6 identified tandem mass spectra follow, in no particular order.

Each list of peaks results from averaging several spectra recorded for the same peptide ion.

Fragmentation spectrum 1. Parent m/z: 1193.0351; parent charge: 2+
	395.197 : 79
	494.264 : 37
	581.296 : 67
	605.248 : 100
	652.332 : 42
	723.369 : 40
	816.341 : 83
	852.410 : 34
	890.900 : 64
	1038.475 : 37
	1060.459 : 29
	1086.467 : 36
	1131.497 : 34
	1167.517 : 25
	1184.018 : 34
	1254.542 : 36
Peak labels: 395.20 y3, 494.26 y4, 581.30 y5, 605.25 b5, 652.33 y6, 723.37 y7, 816.34 b7, 852.41 y8, 890.90 y17^2, 1038.48 y10, 1060.46 b9, 1086.47 y20^2, 1131.50 b10, 1167.52 y11, 1184.02 precursor-H2O^2, 1254.54 y12
ID: VNFDEPNPFASEGEEAASVGYR (99%)
Modifications: none
Formula: C104H149N27O38
Backbone bonds with an ion: 13 of 21

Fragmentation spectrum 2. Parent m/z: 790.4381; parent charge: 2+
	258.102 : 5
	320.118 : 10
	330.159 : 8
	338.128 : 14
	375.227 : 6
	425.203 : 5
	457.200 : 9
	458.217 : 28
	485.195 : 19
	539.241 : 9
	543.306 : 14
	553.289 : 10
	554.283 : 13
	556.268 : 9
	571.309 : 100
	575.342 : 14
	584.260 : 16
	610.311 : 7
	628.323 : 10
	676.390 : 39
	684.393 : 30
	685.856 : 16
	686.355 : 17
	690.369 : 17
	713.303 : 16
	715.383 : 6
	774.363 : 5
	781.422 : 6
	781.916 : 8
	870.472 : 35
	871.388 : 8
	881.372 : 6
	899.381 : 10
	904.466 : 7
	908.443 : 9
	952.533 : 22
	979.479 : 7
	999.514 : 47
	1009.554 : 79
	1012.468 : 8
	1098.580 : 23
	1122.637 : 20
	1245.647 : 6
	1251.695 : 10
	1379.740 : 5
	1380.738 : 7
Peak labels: 258.10 EQ internal, 330.16 b3, 375.23 y3, 458.22 b4, 543.31 a5, 553.29 b5-H2O, 554.28 b5-NH3, 571.31 b5, 575.34 y5, 610.31 b6-H2O, 628.32 b6, 676.39 y6, 690.37 y12^2, 774.36 b7-NH3, 781.42 precursor-H2O^2, 781.92 precursor-NH3^2, 904.47 b8, 952.53 y8, 1009.55 y9, 1122.64 y10, 1379.74 y12, 1380.74 y12 13C
ID: TVEQLGYITSLSLR (99%)
Modifications: none
Formula: C70H118N18O23
Backbone bonds with an ion: 8 of 13

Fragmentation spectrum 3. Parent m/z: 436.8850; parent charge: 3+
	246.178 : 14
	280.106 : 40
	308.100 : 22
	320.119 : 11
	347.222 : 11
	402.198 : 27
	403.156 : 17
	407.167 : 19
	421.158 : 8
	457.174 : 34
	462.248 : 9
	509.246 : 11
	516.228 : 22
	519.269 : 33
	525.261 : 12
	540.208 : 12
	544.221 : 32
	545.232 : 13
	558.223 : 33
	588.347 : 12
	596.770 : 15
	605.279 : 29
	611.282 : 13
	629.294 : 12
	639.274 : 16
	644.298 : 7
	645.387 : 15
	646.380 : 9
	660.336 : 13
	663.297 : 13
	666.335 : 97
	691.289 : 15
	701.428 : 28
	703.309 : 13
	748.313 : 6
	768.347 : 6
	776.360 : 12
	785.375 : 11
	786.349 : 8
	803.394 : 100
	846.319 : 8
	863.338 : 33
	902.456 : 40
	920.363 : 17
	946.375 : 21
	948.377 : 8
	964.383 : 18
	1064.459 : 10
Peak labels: 246.18 y2, 280.11 C(+57.02)F-CO internal, 308.10 C(+57.02)F internal, 320.12 FGD internal, 347.22 y3, 402.20 y7^2, 407.17 b3, 421.16 FGDT internal, 457.17 HFGD internal, 462.25 y4, 519.27 y5, 525.26 y9^2, 544.22 C(+57.02)FVH internal, 545.23 C(+57.02)FVH internal 13C, 596.77 y10-NH3^2, 605.28 y10^2, 666.34 y6, 785.38 y7-H2O, 803.39 y7, 902.46 y8
ID: VC(+57.02)FVHFGDTVK (99%)
Modifications: carbamidomethylation on C2
Formula: C60H89N15O16S
Backbone bonds with an ion: 9 of 10

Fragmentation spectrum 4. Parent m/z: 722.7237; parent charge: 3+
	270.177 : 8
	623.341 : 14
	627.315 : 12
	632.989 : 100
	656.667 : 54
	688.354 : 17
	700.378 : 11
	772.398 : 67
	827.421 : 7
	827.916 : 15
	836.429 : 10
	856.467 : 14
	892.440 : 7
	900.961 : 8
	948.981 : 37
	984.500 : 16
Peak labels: 270.18 b3, 623.34 b6, 632.99 y18^3, 656.67 y19^3, 688.35 y13^2, 700.38 y6, 772.40 y15^2, 827.42 y16-H2O^2, 827.92 y16-NH3^2, 836.43 y16^2, 856.47 y8, 948.98 y18^2, 984.50 y19^2
ID: VVAPQQPAPVDAHGVGAFHIR (90%)
Modifications: none
Formula: C98H152N30O26
Backbone bonds with an ion: 7 of 20

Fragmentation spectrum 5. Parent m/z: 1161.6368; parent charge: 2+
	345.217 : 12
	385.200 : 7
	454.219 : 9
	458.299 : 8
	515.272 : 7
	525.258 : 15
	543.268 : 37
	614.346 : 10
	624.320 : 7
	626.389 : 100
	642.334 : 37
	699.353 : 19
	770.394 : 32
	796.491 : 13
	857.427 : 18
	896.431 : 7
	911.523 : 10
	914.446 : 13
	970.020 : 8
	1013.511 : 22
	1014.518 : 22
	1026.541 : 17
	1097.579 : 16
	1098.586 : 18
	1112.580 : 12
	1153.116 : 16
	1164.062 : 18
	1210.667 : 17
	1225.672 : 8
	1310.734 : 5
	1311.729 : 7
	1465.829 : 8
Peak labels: 345.22 y3, 385.20 b4, 454.22 b5-H2O, 458.30 y4, 515.27 a6, 525.26 b6-H2O, 543.27 b6, 614.35 a7, 624.32 b7-H2O, 626.39 y6, 642.33 b7, 699.35 b8, 770.39 b9, 796.49 y8, 857.43 b10, 896.43 b11-H2O, 911.52 y9, 914.45 b11, 1013.51 b12, 1014.52 b12 13C, 1026.54 y10, 1097.58 y11, 1098.59 y11 13C, 1112.58 b13, 1153.12 precursor-NH3^2, 1210.67 y12, 1225.67 b14, 1465.83 y15
ID: VDVASAVGASGVVLADDGIPAIVAR (99%)
Modifications: none
Formula: C101H172N28O34
Backbone bonds with an ion: 16 of 24

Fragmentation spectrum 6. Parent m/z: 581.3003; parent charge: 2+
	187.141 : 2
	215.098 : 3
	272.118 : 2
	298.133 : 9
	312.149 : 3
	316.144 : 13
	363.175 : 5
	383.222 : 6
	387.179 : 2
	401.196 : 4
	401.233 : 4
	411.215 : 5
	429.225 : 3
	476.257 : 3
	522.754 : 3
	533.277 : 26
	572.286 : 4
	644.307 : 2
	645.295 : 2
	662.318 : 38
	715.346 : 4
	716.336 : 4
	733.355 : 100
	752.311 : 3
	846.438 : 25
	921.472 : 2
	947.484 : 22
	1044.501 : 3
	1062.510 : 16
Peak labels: 215.10 b2, 298.13 b3-H2O, 316.14 b3, 363.18 y3, 401.20 DTIA internal, 401.23 a4, 411.22 b4-H2O, 429.23 b4, 476.26 y4, 522.75 y10-H2O^2, 533.28 y5, 572.29 precursor-H2O^2, 644.31 y6-H2O, 645.30 y6-NH3, 662.32 y6, 715.35 y7-H2O, 733.36 y7, 846.44 y8, 947.48 y9, 1044.50 y10-H2O, 1062.51 y10
ID: VDTIAEGLGMR (99%)
Modifications: none
Formula: C48H84N14O17S
Backbone bonds with an ion: 8 of 10

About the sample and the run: The sample is from Zea mays. Method used for fragmentation: CID.